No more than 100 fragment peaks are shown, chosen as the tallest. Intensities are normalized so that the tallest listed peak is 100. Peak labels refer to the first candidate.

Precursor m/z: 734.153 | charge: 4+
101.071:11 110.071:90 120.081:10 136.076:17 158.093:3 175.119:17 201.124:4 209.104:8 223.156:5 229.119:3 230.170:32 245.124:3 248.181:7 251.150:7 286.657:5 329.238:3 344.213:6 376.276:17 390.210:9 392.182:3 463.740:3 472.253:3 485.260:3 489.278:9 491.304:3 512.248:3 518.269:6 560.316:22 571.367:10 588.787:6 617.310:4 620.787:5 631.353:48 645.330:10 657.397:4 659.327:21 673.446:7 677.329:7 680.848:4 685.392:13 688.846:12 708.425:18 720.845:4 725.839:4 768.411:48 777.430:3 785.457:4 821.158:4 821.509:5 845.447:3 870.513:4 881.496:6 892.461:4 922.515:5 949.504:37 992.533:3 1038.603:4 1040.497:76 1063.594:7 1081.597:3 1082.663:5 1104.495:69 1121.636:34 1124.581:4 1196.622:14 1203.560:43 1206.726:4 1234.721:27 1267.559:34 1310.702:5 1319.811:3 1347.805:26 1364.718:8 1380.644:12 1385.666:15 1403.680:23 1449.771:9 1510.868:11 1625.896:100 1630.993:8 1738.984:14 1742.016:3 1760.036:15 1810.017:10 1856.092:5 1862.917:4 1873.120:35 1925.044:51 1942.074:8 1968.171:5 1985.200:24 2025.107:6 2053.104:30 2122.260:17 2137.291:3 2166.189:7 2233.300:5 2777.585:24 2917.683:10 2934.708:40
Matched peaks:
- immonium Q, 101.07
- immonium H, 110.07
- immonium F, 120.08
- immonium Y, 136.08
- y1-NH3, 158.09
- y1, 175.12
- internal-DL-CO, 201.12
- internal-HA, 209.10
- internal-LH-CO, 223.16
- internal-DL, 229.12
- tag ion, 230.17
- y2-NH3, 245.12
- internal-LH, 251.15
- y4, 390.21
- internal-LYD, 392.18
- y5-NH3, 472.25
- b3-H2O, 485.26
- y5, 489.28
- y6, 560.32
- b4, 617.31
- y7, 631.35
- y8, 768.41
- y9, 881.50
- y10-NH3, 992.53
- b6, 1121.64
- y11, 1124.58
- a7, 1206.73
- b7, 1234.72
- a8, 1319.81
- b8, 1347.81
- b9, 1510.87
- b10, 1625.90
- b11, 1738.98
- b12, 1810.02
- b13, 1925.04
- a14, 2025.11
- b14, 2053.10
- b15, 2166.19
Peptide call: (tmt)-SGENFK(tmt)LLYDLADQLHAAVGASR
Confidence: 99%
PTMs: a TMT 6/10/11-plex tag on the N-terminus and a TMT 6/10/11-plex tag on K6; Explained intensity: 47%; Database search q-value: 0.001; Taxon: Homo sapiens; Precursor neutral mass: 2932.583 Da; Residues the ladder does not order: S1-N4, F5-K6, G20-S22

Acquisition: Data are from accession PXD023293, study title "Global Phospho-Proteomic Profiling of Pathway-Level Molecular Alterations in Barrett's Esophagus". Species: Homo sapiens. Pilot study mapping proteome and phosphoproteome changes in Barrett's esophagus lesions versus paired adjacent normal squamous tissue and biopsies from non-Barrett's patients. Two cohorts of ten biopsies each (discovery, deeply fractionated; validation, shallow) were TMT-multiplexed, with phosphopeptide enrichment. enzyme=trypsin. The instrument in this experiment was Q Exactive HF-X. These are deconvoluted peaks, so an ion of higher charge, the precursor included, can appear at its 1+ m/z.